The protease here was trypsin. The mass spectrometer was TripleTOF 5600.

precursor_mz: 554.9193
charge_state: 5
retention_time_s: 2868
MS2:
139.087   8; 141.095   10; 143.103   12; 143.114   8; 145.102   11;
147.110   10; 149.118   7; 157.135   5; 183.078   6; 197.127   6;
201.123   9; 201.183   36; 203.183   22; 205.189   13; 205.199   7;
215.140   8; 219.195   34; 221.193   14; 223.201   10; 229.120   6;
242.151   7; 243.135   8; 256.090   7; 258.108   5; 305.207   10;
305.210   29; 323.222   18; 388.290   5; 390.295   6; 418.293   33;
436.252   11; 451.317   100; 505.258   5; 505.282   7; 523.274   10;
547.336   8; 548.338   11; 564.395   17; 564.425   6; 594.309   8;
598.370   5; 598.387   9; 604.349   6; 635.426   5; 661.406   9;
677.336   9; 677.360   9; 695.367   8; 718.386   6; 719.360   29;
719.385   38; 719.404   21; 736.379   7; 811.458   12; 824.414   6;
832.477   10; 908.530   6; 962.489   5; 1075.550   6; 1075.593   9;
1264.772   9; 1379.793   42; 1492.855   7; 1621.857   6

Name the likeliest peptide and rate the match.
(itraq8)-LEGDLK(itraq8)DLELQADSAIK(itraq8) 99%

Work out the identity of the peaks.
305.21 -> whole tag | 390.30 -> a1 | 418.29 -> b1 | 451.32 -> y1 | 547.34 -> b2 | 564.40 -> y2 | 604.35 -> b3 | 635.43 -> y3 | 719.39 -> b4 | 811.46 -> b9++ | 832.48 -> b5 | 908.53 -> y6 | 1075.59 -> y14-NH3++ | 1264.77 -> b6 | 1379.79 -> b7 | 1492.86 -> b8

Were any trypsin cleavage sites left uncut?
No cut occurred after K6, so the count is 1.

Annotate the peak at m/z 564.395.
The peak at m/z 564.395 is the ion y2, which here means the last 2 residues (IK), charge 1+.

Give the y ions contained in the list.
y1, y2, y3 and y6.

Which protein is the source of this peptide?
Myosin heavy chain 11 (MYH11, A0ABI7XLU1), residues 1629 to 1645.